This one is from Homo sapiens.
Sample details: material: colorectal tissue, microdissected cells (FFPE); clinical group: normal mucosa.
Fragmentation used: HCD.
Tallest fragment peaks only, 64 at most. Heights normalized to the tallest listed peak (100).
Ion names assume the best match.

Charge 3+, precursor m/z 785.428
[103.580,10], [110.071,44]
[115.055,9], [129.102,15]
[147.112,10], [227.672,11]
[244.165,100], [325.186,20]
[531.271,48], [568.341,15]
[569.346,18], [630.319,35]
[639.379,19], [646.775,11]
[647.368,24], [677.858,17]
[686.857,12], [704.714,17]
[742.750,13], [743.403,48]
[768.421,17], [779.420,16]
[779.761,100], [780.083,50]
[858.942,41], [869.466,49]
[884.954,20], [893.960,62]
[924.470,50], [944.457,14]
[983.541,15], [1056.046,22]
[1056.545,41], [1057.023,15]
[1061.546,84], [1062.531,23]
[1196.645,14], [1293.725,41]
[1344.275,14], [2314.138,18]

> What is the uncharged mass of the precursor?
Take the m/z, subtract 1.00728, multiply what remains by 3, and you get 2353.262 Da.

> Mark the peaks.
{"y2": 244.165, "precursor-NH3+++": 779.761, "b9": 1061.546, "b16++": 893.960, "b8": 924.470, "y8": 869.466, "b9++": 531.271, "b13++": 743.403, "immonium H": 110.071, "b19++ M+1": 1056.545, "y12": 1293.725, "b11++": 630.319, "y12++": 647.368, "b19++": 1056.046, "b6-NH3++": 325.186, "b16-H2O++": 884.954, "y6": 639.379, "b5": 569.346, "b12-H2O++": 677.858, "y7": 768.421, "y19+++": 704.714, "precursor-H2O+++": 779.420, "y1-H2O": 129.102, "y5": 568.341, "b12++": 686.857, "y1": 147.112}

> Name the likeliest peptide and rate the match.
ELRVAPEEHPTLLTEAPLNPK - confident, 99%